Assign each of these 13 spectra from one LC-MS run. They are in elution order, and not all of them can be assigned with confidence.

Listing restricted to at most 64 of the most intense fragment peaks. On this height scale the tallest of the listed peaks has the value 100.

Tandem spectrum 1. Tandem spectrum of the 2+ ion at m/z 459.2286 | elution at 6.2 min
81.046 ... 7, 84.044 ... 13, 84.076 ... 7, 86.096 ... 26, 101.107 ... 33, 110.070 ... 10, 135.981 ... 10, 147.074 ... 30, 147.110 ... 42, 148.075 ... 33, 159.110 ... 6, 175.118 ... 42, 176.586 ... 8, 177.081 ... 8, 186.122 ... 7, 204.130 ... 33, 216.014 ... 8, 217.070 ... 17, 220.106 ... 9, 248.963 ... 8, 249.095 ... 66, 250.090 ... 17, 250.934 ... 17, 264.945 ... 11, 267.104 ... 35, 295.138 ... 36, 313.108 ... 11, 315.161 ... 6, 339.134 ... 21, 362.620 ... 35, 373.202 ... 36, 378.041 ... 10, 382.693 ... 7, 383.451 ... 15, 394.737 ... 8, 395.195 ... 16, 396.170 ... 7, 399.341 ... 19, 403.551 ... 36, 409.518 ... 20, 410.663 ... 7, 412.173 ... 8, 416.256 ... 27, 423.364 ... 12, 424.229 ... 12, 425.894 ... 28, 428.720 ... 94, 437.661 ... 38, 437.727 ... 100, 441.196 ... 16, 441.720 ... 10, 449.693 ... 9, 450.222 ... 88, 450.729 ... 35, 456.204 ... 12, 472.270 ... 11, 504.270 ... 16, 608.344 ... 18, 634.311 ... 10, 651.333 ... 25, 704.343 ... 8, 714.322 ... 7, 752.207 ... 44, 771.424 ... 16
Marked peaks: 147.110: y1 +K, 204.130: y2 +G, 504.270: y4 +EK[+43.0058], 651.333: y5 +F, 267.104: b2 +EH, 186.122: y2-H2O, 634.311: y5-NH3, 249.095: b2-H2O, 84.044: immonium E-H2O, 101.107: immonium K, 110.070: immonium H
Sequence: EHFEK[+43.0058]GK
Match confidence: highly likely
Calculated mass: 916.4403 Da; Source protein: Thioredoxin H-type 1 (L484_021898, W9S3Z3)

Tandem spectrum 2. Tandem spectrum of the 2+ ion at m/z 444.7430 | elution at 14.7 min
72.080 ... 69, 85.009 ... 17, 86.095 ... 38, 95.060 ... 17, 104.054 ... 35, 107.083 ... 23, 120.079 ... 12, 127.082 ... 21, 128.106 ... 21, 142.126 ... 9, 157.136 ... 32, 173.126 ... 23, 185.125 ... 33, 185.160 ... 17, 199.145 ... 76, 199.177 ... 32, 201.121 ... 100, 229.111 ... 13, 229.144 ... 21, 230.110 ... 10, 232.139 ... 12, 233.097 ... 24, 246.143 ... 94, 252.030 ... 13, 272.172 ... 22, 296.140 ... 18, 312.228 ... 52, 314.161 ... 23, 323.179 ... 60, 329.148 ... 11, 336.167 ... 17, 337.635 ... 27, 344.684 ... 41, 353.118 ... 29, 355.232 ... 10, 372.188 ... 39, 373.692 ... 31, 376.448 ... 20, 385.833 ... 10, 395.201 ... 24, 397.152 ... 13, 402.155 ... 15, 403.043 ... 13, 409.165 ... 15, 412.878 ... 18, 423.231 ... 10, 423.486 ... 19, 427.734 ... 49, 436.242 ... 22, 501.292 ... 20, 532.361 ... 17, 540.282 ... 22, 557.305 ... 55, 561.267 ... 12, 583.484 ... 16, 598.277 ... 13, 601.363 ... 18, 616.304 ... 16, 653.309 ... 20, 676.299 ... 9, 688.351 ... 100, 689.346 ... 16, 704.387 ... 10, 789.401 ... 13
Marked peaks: 232.139: y2 +GR, 557.305: y5 +GPK[+43.0058], 688.351: y6 +M, 344.684: y6^2, 789.401: y7 +T, 395.201: y7^2, 201.121: b2 +VT, 540.282: y5-NH3, 336.167: y6-NH3^2, 173.126: a2, 72.080: immonium V, 104.054: immonium M
Sequence: VTMGPK[+43.0058]GR
Match confidence: more likely than not

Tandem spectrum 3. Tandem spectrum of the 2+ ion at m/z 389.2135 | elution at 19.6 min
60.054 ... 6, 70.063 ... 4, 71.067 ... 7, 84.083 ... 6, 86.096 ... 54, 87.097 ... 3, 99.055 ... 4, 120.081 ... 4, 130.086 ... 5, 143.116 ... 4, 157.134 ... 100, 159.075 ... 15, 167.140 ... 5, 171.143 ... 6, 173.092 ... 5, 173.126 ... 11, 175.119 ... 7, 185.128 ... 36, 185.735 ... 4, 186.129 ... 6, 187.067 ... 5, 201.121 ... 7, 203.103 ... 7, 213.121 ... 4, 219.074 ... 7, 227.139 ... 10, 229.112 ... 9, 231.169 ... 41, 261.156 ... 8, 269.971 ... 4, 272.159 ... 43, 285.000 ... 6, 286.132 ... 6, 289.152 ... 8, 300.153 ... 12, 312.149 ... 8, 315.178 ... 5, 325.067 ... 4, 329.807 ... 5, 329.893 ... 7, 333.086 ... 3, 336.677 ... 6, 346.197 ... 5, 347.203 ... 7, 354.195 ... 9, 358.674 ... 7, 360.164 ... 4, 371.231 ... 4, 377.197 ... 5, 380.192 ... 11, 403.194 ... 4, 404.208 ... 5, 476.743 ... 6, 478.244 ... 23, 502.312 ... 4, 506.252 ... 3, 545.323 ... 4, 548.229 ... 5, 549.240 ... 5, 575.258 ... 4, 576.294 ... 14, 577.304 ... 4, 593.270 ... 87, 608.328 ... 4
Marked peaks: no ion series assigned
Sequence: unidentified

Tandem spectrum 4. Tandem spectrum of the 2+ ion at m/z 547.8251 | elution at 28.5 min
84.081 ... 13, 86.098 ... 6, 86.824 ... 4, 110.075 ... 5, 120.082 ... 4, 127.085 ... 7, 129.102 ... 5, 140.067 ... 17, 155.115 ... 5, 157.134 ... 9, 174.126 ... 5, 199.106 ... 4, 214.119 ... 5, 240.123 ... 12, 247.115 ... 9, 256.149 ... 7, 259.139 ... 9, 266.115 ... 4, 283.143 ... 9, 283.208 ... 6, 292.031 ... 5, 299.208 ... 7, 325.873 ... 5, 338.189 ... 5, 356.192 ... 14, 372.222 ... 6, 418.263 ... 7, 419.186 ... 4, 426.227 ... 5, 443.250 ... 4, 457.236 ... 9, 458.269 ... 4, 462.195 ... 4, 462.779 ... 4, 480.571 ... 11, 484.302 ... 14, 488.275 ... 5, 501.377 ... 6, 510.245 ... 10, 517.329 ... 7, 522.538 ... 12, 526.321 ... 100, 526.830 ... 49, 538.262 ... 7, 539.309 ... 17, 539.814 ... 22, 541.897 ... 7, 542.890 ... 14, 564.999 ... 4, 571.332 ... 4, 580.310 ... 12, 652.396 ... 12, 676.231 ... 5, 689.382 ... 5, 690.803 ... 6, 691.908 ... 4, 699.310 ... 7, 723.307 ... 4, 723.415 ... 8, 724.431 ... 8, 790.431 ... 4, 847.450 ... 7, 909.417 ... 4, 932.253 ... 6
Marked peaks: no ion series assigned
Sequence: unidentified

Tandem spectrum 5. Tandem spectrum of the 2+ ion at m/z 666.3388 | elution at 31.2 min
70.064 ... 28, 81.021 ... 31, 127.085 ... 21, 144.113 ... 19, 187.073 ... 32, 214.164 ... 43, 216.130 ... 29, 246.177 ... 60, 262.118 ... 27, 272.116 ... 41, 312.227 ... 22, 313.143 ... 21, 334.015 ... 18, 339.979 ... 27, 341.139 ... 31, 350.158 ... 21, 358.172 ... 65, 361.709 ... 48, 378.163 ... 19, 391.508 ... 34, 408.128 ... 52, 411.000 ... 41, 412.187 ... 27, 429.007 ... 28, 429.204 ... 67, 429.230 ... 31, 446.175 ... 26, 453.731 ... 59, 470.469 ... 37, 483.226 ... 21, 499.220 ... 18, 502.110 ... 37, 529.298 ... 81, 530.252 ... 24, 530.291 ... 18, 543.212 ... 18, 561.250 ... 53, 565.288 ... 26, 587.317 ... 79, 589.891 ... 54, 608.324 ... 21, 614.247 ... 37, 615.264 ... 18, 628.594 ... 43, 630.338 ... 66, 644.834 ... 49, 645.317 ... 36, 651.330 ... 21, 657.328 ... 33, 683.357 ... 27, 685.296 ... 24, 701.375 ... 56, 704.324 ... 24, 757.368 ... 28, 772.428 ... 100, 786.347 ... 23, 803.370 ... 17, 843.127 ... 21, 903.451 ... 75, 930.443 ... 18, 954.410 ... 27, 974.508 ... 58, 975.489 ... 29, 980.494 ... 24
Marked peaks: 246.177: y2 +VK, 529.298: y5 +PAD, 630.338: y6 +T, 701.375: y7 +A, 772.428: y8 +A, 903.451: y9 +M, 974.508: y10 +A, 187.073: b2 +DA, 358.172: b3 +K[+43.0058], 429.204: b4 +A, 803.370: b8, 412.187: b4-NH3, 685.296: b7-NH3, 786.347: b8-NH3, 657.328: parent-H2O^2, 70.064: immonium P
Sequence: DAK[+43.0058]AMAATPADVK
Match confidence: highly likely
Calculated mass: 1330.6551 Da

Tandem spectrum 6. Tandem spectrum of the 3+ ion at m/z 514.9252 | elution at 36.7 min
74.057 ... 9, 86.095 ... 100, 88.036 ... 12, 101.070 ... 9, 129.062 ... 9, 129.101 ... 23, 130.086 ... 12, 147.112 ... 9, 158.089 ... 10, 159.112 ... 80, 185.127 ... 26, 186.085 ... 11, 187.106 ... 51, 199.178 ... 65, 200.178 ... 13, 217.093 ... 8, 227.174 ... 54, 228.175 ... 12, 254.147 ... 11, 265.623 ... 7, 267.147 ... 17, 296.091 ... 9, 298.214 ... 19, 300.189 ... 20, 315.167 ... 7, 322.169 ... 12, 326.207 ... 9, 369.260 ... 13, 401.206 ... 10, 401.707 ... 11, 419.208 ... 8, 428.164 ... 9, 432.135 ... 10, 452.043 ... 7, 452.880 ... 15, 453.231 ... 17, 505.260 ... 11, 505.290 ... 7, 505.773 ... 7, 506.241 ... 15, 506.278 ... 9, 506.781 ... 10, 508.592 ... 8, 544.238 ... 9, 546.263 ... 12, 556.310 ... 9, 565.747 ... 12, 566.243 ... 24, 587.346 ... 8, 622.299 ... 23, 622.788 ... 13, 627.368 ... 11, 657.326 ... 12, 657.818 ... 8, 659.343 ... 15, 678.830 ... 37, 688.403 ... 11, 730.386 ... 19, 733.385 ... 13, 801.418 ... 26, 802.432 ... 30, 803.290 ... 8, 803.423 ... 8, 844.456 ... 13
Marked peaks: 147.112: y1 +K, 803.290: y6, 565.747: y9^2 +GK[+43.0058]V, 678.830: y11^2 +LI, 187.106: b2 +SV, 300.189: b3 +L, 129.101: y1-H2O, 130.086: y1-NH3, 267.147: y2-NH3, 159.112: a2, 86.095: immonium L/I
Sequence: SVLIGK[+43.0058]VDC[+57.0215]DEHK
Match confidence: about even

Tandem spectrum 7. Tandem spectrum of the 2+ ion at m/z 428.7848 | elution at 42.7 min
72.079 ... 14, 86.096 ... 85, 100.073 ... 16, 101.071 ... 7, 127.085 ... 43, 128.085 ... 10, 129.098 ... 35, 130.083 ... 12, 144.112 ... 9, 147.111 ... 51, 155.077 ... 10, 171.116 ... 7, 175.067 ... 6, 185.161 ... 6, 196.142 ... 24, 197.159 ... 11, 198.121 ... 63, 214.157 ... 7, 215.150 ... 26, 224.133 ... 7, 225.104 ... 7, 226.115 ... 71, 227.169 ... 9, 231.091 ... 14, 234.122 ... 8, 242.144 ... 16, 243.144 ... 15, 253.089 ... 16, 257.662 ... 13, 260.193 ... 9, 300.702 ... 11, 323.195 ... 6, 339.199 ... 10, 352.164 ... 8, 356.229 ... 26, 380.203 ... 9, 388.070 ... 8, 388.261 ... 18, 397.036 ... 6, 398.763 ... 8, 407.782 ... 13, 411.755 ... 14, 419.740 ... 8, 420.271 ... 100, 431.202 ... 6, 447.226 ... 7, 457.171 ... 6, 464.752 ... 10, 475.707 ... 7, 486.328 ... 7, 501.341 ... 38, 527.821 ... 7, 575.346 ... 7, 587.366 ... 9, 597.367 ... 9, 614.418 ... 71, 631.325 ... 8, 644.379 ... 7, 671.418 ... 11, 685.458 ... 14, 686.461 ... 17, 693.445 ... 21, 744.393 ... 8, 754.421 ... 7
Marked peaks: 147.111: y1 +K, 260.193: y2 +I, 388.261: y3 +Q, 501.341: y4 +L, 614.418: y5 +L, 685.458: y6 +A, 243.144: b2 +K[+43.0058]A, 356.229: b3 +L, 597.367: b5 +LQ, 226.115: b2-NH3, 339.199: b3-NH3, 144.112: a1, 215.150: a2, 420.271: parent-NH3^2, 86.096: immonium L/I, 101.071: immonium Q
Sequence: K[+43.0058]ALLQIK
Match confidence: highly likely
Alternative assignments: [+43.0058]-KALLQIK (less likely)
The doubt is over which residue is modified.
Calculated mass: 855.5542 Da

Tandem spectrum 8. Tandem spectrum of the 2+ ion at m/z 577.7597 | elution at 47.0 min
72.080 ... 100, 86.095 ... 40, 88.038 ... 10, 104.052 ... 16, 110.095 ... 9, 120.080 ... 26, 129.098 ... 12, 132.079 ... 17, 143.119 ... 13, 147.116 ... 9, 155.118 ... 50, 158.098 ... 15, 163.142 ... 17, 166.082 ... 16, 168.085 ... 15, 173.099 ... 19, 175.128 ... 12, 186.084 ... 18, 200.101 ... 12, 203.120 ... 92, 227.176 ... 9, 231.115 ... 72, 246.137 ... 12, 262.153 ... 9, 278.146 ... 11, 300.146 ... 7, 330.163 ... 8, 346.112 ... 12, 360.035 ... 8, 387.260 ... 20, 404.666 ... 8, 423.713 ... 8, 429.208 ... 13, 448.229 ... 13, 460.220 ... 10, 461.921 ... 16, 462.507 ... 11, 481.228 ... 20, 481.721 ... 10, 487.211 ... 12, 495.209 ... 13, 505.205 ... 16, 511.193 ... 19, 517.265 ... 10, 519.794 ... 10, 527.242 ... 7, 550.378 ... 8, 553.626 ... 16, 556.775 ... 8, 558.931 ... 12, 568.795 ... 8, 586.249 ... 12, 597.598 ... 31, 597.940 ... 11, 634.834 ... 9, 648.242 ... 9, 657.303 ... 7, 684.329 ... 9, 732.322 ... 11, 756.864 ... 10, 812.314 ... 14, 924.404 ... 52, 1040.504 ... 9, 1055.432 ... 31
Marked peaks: 511.193: y4, 924.404: y7 +LYH, 1055.432: y8 +M, 231.115: b2 +VM, 203.120: a2, 72.080: immonium V, 86.095: immonium L/I, 104.052: immonium M, 120.080: immonium F
Sequence: VMLYHQGC[+57.0215]F
Match confidence: less likely

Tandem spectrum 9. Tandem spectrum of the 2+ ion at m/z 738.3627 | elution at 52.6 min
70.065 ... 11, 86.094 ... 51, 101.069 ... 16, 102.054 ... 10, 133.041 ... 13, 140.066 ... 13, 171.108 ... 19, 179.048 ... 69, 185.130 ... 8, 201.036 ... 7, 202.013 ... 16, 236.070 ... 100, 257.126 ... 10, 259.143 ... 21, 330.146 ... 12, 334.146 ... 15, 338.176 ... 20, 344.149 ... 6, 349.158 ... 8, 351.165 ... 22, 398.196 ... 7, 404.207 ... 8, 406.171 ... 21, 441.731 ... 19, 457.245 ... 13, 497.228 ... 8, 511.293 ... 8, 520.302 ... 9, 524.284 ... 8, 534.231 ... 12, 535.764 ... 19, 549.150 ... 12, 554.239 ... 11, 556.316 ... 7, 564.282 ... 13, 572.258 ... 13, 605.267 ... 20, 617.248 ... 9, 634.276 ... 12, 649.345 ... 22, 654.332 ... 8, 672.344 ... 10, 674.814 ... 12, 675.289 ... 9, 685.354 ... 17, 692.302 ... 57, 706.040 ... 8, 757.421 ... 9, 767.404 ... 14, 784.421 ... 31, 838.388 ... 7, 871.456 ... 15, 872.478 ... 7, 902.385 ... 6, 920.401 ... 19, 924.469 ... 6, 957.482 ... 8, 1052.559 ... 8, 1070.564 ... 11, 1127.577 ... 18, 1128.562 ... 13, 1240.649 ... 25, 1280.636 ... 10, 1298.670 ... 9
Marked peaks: 179.048: y1 +C[+57.0215], 236.070: y2 +G, 349.158: y3 +L, 406.171: y4 +G, 534.231: y5 +Q, 605.267: y6 +A, 692.302: y7 +S, 920.401: y9 +EV, 556.316: b6, 685.354: b7 +E, 784.421: b8 +V, 871.456: b9 +S, 1070.564: b11 +AQ, 1127.577: b12 +G, 1240.649: b13 +L, 675.289: y7-NH3, 767.404: b8-NH3, 924.469: b10-H2O, 1280.636: b14-NH3, 257.126: internal AQG, 86.094: immonium L/I, 101.069: immonium Q, 102.054: immonium E, 133.041: immonium C(cam)
Sequence: LGSQGLEVSAQGLGC[+57.0215]
Match confidence: almost certain
Calculated mass: 1474.7086 Da

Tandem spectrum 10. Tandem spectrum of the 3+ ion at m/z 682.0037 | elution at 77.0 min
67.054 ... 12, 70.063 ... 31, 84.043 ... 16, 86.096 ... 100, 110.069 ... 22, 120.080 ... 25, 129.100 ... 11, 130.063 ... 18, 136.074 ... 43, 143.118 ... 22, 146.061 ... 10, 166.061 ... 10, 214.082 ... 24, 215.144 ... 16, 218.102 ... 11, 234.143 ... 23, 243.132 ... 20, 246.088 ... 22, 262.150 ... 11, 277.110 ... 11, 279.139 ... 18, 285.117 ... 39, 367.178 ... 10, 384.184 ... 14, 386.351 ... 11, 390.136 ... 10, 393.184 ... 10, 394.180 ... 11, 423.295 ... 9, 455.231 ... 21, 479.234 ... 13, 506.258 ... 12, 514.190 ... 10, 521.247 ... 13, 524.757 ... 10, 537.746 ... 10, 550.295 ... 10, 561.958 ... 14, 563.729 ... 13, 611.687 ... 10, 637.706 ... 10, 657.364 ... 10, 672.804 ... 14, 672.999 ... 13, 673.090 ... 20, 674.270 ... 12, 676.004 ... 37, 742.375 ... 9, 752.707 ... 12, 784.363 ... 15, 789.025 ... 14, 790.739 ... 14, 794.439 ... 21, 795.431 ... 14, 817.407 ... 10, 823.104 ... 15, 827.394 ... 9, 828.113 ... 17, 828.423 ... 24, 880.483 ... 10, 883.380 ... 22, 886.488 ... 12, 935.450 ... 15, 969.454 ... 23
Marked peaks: no ion series assigned
Sequence: no confident match

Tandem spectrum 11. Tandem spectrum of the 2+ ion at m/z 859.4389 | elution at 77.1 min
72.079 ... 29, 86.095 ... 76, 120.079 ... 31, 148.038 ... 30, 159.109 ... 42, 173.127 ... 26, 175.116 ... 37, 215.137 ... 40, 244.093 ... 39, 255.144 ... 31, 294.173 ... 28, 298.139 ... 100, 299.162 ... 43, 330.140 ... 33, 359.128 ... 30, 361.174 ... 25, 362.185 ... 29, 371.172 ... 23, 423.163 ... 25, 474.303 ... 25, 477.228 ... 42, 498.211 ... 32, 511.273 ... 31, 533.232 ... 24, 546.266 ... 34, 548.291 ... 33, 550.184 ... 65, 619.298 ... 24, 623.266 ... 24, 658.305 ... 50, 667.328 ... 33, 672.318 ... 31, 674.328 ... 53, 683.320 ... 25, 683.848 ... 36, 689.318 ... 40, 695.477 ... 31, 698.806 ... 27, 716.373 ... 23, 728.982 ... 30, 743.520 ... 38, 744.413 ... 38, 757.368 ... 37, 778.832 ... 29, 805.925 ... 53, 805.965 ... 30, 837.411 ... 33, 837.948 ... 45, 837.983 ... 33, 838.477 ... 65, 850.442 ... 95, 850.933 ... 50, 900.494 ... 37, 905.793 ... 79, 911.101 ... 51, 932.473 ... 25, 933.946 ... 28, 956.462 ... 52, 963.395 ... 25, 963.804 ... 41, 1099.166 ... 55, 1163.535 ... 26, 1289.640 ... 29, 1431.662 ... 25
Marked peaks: 175.116: y1 +R, 361.174: y3 +GE, 658.305: y6 +PAE, 1289.640: y11, 672.318: b6, 932.473: b8 +FL, 298.139: b3-H2O, 850.442: parent-H2O^2, 850.933: parent-NH3^2, 86.095: immonium L/I, 120.079: immonium F
Sequence: [+27.9949]-SLSINEFLKPAEGER
Match confidence: less likely
Alternative assignments: S[+27.9949]LSINEFLKPAEGER (less likely); SLS[+27.9949]INEFLKPAEGER (less likely)
The doubt is over which residue is modified.

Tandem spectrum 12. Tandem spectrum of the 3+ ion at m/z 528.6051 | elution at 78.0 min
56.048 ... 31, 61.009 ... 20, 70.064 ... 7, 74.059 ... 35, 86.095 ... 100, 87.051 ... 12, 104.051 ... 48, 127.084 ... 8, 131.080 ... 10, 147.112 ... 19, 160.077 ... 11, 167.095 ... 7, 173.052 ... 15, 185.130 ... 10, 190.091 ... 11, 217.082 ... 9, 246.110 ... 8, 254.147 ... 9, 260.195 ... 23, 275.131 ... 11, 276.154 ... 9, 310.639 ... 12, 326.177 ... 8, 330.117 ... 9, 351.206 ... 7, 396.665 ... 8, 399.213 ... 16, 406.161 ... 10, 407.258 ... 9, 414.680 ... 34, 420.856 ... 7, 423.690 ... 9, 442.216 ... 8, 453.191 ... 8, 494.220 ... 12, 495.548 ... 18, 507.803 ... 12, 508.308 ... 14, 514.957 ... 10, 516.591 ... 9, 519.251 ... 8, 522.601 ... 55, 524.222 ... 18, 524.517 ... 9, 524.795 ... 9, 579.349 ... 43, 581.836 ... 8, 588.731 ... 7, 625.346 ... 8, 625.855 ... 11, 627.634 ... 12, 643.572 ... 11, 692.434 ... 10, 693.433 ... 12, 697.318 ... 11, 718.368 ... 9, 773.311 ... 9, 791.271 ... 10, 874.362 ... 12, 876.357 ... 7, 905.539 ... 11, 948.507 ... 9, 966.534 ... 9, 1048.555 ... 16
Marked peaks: 147.112: y1 +K, 74.059: y1^2, 260.195: y2 +L, 407.258: y3 +F, 508.308: y4 +T, 579.349: y5 +A, 692.434: y6 +L, 948.507: y9-NH3, 1048.555: y10-H2O, 718.368: y14-NH3^2, 773.311: b8-H2O, 874.362: b9-H2O, 522.601: parent-H2O^3, 217.082: internal ES, 86.095: immonium L/I, 104.051: immonium M
Sequence: MGESITDGTLATFLK
Match confidence: highly likely
Calculated mass: 1582.7913 Da; Source protein: dihydrolipoyllysine-residue succinyltransferase (L484_011938, W9R4B7)

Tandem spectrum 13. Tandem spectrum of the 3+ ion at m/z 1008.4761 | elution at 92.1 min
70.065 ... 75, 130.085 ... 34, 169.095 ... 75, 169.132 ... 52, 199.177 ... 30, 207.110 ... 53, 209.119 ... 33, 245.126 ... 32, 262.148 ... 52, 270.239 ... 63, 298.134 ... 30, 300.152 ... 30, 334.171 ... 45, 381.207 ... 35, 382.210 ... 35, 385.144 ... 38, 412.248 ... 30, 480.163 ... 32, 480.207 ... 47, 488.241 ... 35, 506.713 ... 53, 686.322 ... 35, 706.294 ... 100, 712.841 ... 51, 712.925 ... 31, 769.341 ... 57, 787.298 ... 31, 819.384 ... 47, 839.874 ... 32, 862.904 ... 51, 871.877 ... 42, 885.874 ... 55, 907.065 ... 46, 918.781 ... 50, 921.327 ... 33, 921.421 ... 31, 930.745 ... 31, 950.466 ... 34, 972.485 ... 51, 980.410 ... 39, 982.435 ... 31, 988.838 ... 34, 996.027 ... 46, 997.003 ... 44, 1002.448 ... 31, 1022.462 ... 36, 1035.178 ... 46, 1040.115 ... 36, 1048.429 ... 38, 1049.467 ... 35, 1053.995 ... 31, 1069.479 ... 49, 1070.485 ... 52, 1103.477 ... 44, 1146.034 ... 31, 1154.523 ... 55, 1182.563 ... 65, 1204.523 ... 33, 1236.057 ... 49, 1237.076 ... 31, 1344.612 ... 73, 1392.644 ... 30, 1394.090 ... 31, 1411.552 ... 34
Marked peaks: 706.294: y7, 819.384: y8 +L, 1069.479: y10 +SY, 1182.563: y11 +L, 130.085: y1-NH3, 1002.448: parent-NH3^3, 1070.485: y10 M+1
Sequence: LVHSNDEEVLTDAC[+57.0215]WALSYLSDGANDK with an M+1 precursor
Match confidence: about even
Alternative assignments: LVHSN[+0.9840]DEEVLTDAC[+57.0215]WALSYLSDGANDK (less likely)
Either deamidation, or the instrument picked a heavier isotope.

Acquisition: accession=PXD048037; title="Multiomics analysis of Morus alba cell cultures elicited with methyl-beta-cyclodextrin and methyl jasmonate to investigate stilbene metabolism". In terms of species, the sample is from Morus alba. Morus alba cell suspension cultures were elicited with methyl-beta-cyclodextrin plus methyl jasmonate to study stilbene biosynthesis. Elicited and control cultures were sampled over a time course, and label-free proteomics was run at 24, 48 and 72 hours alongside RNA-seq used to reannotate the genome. Conditions of this sample: material: suspension culture cells; extract: total protein, phenol extraction, tryptic digest. The sample was digested using trypsin. Data were collected with CID fragmentation on 6550 iFunnel Q-TOF LC/MS.